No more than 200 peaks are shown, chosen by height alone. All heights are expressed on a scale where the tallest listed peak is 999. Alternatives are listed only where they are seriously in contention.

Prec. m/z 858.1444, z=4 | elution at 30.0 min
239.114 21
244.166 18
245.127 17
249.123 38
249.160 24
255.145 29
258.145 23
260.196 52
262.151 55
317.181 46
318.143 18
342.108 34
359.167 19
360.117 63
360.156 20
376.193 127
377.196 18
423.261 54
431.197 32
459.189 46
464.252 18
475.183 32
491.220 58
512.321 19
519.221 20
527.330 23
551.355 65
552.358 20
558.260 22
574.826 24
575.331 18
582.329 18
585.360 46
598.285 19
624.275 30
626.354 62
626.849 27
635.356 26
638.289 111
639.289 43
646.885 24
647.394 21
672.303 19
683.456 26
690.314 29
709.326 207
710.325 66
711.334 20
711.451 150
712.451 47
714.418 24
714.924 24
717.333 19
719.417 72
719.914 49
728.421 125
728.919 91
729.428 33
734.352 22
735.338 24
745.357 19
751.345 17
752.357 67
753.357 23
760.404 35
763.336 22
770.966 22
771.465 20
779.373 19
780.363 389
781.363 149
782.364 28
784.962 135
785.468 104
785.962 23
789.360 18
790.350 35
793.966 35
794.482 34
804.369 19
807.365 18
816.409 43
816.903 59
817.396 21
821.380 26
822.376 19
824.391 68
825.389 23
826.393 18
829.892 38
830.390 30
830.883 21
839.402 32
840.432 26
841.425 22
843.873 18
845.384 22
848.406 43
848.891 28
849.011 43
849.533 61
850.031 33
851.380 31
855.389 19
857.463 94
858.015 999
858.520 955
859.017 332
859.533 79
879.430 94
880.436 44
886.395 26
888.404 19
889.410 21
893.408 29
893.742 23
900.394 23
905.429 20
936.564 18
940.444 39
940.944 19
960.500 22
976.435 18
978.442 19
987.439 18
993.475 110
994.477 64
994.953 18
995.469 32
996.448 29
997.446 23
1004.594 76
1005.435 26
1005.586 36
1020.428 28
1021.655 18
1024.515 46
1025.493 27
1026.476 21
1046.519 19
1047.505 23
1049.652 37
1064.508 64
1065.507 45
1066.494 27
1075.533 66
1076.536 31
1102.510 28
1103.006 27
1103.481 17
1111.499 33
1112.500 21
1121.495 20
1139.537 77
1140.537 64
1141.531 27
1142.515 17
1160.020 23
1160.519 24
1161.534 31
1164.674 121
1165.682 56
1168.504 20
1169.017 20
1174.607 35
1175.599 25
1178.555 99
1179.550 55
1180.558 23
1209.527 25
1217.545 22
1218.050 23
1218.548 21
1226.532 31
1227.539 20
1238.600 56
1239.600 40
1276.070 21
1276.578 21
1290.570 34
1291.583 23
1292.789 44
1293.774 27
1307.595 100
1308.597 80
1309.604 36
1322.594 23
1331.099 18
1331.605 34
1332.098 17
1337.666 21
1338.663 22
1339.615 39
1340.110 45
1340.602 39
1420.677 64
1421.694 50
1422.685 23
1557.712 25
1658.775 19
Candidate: SKTFSSNPFDDSKNTDTHLENANVAAFDNSR
Est. probability: 99%
Alternatives: none close
PTMs: none | Elemental formula: C144H217N43O55 | Calculated monoisotopic mass: 3428.5505 Da | Protein's organism: Saccharomyces cerevisiae | Order taken from the database: S1-T3, S5-N7, P8-F9, S12-K13, N14-D16, S30-R31
Interpreted peaks:
m/z 262.151: y2
m/z 376.193: y3
m/z 491.220: y4
m/z 638.289: y5
m/z 709.326: y6
m/z 780.363: y7
m/z 879.430: y8
m/z 993.475: y9
m/z 1064.508: y10
m/z 1178.555: y11
m/z 1307.595: y12
m/z 1420.677: y13
m/z 779.373: y14++
m/z 1658.775: y15
m/z 829.892: y15++
m/z 994.953: y18++
m/z 1102.510: y20++
m/z 1160.020: y21++
m/z 1217.545: y22++
m/z 1339.615: y24++
m/z 893.408: y24+++
m/z 317.181: b3
m/z 464.252: b4
m/z 752.357: b7
m/z 1111.499: b10
m/z 1226.532: b11
m/z 886.395: b16++
m/z 1005.435: b18++
m/z 751.345: b20+++
m/z 789.360: b21+++
m/z 1276.070: b23++
m/z 245.127: y2-NH3
m/z 359.167: y3-NH3
m/z 763.336: y7-NH3
m/z 1161.534: y11-NH3
m/z 1290.570: y12-NH3
m/z 821.380: y15-NH3++
m/z 1331.099: y24-NH3++
m/z 734.352: b7-H2O
m/z 996.448: b18-H2O++
m/z 239.114: internal TH
m/z 249.123: internal TF
m/z 360.156: internal PFD
m/z 475.183: internal PFDD
m/z 377.196: y3 13C
m/z 639.289: y5 13C
m/z 710.325: y6 13C
m/z 711.334: y6 13C2
m/z 753.357: b7 13C
m/z 781.363: y7 13C
m/z 782.364: y7 13C2
m/z 830.390: y15++ 13C
m/z 880.436: y8 13C
m/z 893.742: y24+++ 13C
m/z 994.477: y9 13C
m/z 1065.507: y10 13C
m/z 1103.006: y20++ 13C
m/z 1112.500: b10 13C
m/z 1160.519: y21++ 13C
m/z 1179.550: y11 13C
m/z 1180.558: y11 13C2
m/z 1218.050: y22++ 13C
m/z 1218.548: y22++ 13C2
m/z 1227.539: b11 13C
m/z 1276.578: b23++ 13C
m/z 1291.583: y12-NH3 13C
m/z 1308.597: y12 13C
m/z 1309.604: y12 13C2
m/z 1331.605: y24-NH3++ 13C
m/z 1332.098: y24-NH3++ 13C2
m/z 1340.110: y24++ 13C
m/z 1340.602: y24++ 13C2

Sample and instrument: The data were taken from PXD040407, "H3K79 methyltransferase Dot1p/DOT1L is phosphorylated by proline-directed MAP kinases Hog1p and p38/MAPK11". organism=Saccharomyces cerevisiae. Sample conditions: material: purified Dot1p protein (gel band). Protease used: trypsin. Mass spectrometer used: Q Exactive HF.